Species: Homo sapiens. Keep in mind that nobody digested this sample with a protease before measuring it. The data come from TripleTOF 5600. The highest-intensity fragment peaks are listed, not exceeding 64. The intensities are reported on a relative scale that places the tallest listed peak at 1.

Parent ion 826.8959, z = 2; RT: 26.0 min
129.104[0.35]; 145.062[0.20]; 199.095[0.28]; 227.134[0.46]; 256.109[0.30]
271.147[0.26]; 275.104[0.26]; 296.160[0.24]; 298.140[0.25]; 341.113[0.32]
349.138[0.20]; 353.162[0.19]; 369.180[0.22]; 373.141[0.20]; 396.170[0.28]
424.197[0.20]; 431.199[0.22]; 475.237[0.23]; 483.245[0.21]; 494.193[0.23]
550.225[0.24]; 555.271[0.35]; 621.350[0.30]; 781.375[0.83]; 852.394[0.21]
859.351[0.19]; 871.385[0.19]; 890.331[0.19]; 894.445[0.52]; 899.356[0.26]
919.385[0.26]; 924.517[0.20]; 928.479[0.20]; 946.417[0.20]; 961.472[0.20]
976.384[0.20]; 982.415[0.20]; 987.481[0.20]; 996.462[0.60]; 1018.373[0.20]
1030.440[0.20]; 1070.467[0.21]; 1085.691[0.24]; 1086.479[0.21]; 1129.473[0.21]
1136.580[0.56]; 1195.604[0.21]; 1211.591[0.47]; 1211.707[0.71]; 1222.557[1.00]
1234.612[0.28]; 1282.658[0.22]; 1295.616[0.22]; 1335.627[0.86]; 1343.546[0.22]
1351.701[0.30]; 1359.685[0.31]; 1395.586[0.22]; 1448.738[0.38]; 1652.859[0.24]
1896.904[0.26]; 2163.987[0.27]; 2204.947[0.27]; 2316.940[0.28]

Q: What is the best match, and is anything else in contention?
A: SGPEAPWRDPELLEG, probability 99%

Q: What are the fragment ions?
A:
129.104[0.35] n/a; 145.062[0.20] b2; 199.095[0.28] n/a; 227.134[0.46] n/a; 256.109[0.30] n/a
271.147[0.26] n/a; 275.104[0.26] n/a; 296.160[0.24] n/a; 298.140[0.25] internal PEA; 341.113[0.32] n/a
349.138[0.20] n/a; 353.162[0.19] n/a; 369.180[0.22] n/a; 373.141[0.20] n/a; 396.170[0.28] n/a
424.197[0.20] n/a; 431.199[0.22] n/a; 475.237[0.23] n/a; 483.245[0.21] n/a; 494.193[0.23] n/a
550.225[0.24] n/a; 555.271[0.35] internal PWRD; 621.350[0.30] n/a; 781.375[0.83] n/a; 852.394[0.21] n/a
859.351[0.19] n/a; 871.385[0.19] n/a; 890.331[0.19] n/a; 894.445[0.52] n/a; 899.356[0.26] n/a
919.385[0.26] n/a; 924.517[0.20] n/a; 928.479[0.20] y8; 946.417[0.20] n/a; 961.472[0.20] n/a
976.384[0.20] n/a; 982.415[0.20] n/a; 987.481[0.20] n/a; 996.462[0.60] b9; 1018.373[0.20] n/a
1030.440[0.20] n/a; 1070.467[0.21] n/a; 1085.691[0.24] n/a; 1086.479[0.21] n/a; 1129.473[0.21] n/a
1136.580[0.56] n/a; 1195.604[0.21] n/a; 1211.591[0.47] n/a; 1211.707[0.71] n/a; 1222.557[1.00] b11
1234.612[0.28] n/a; 1282.658[0.22] y11; 1295.616[0.22] n/a; 1335.627[0.86] b12; 1343.546[0.22] n/a
1351.701[0.30] n/a; 1359.685[0.31] n/a; 1395.586[0.22] n/a; 1448.738[0.38] b13; 1652.859[0.24] n/a
1896.904[0.26] n/a; 2163.987[0.27] n/a; 2204.947[0.27] n/a; 2316.940[0.28] n/a

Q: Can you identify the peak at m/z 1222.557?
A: At m/z 1222.557: b11, corresponding to the first 11 residues (SGPEAPWRDPE), charge 1+.

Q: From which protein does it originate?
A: Multiple inositol polyphosphate phosphatase 1 (MINPP1, Q9UNW1), residues 62 to 76.

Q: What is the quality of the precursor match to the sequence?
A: By calculation the m/z is 826.8994, which means an error of -4.2 ppm.